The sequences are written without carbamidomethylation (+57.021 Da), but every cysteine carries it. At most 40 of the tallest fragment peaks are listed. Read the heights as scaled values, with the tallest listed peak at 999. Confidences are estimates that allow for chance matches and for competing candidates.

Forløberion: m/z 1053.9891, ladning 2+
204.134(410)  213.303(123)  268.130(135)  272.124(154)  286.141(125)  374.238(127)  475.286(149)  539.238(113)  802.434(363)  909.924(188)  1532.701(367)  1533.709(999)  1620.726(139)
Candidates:
1. STTPTSPSTNDDTPETTAVGK - 90%
PTMs: none
Theoretical neutral mass: 2105.9601 Da
Precursor error: +1.7 ppm
Explained intensity: 54%
Precursor neutral mass: 2105.964 Da
Residues whose order the peaks leave open: S1-S6, P7-T13, P14-T16, A18-V19, G20-K21
Interpreted peaks:
204.134 y_2
374.238 y_4
475.286 y_5
802.434 y_8
1532.701 y_15
272.124 b_3-H2O
268.130 int PTS-H2O
286.141 int PTS

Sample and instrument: The sample under study is from Microbacterium sp. Sample details: strain: Viu2A. Proteins were subjected to digestion with trypsin. Instrument used: Q Exactive HF.